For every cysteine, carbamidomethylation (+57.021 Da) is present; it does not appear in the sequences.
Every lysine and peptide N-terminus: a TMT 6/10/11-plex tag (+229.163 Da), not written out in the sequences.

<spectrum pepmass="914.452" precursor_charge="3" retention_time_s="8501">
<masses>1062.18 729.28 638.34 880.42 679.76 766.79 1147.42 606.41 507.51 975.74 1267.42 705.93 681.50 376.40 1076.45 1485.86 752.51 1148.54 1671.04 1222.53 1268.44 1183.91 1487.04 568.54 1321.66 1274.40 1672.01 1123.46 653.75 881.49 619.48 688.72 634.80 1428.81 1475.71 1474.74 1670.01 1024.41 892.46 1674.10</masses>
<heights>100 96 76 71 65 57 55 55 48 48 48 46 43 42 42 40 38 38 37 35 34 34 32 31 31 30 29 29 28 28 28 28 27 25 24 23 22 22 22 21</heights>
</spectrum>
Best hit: VPDSCCINVTVGCGINFNEK [probable]
Formula: C110[13C]8H191N29[15N]2O37S3; Theoretical neutral mass: 2740.3388 Da; Cleavages seen: 7 of 19; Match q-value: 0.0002; Protein: CD63 antigen (CD63, P08962); Position in protein: 165-184; Order taken from the database: V1-V9, C13-I15, N16-F17, N18-E19
Ion assignments:
y1: 376.40
y3: 619.48
y9^2+: 634.80
b10^2+: 688.72
b12^2+: 766.79
y5: 880.42
y5 13C: 881.49
b17^2+: 1062.18
b19^2+: 1183.91
y9: 1267.42
y9 13C: 1268.44
b9: 1274.40
b11: 1474.74
b11 13C: 1475.71

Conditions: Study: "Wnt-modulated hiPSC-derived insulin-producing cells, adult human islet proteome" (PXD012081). Sample species: Homo sapiens. The sample: run type: fraction series; material: hiPSC-derived pancreatic endocrine cells and adult pancreatic islets (mixed in TMT pool); extract: basic pH reversed-phase peptide fraction. Digestion enzyme: trypsin. Mass spectrometer Orbitrap Fusion, fragmentation CID. Fragment tolerance: 0.5 m/z.